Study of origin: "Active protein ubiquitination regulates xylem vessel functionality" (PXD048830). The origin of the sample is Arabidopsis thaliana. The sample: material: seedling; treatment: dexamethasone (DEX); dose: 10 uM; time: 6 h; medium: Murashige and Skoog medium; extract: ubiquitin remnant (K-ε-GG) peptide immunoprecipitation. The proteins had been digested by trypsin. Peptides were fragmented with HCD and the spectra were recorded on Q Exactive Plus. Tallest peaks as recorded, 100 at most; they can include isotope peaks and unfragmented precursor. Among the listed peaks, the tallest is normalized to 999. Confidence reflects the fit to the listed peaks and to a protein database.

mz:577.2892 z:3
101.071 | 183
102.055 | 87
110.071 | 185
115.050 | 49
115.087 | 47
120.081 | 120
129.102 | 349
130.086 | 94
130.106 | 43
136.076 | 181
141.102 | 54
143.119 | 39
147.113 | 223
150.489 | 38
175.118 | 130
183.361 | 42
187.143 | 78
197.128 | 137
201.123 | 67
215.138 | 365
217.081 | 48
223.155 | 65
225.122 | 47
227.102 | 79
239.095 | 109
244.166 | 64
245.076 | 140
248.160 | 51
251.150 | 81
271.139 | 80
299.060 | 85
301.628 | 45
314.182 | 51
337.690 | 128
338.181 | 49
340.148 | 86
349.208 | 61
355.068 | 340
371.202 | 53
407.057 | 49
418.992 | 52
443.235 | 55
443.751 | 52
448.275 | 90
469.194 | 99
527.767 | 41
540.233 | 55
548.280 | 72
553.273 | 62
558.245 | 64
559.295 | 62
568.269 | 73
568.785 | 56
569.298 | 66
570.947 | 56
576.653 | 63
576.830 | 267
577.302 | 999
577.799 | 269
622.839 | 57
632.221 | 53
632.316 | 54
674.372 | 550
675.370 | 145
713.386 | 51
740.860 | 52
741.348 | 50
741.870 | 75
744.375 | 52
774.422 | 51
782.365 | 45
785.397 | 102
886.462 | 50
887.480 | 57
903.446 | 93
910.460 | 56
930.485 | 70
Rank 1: EIDEAK[GG]QQPEVTTK (confidence 99%)
PTMs: a diglycine remnant of ubiquitin on K6
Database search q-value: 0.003
Fragment annotation: {"147.113": "y1", "248.160": "y2", "349.208": "y3", "448.275": "y4", "674.372": "y6", "337.690": "y6++", "930.485": "y8", "744.375": "y12++", "558.245": "b5", "129.102": "y1-H2O", "130.086": "y1-NH3", "785.397": "y7-NH3", "225.122": "b2-H2O", "340.148": "b3-H2O", "469.194": "b4-H2O", "540.233": "b5-H2O", "782.365": "b6-H2O", "568.269": "b9-H2O++", "102.055": "a1", "215.138": "a2", "101.071": "immonium Q", "130.106": "y1-H2O iso1", "675.370": "y6 iso1"}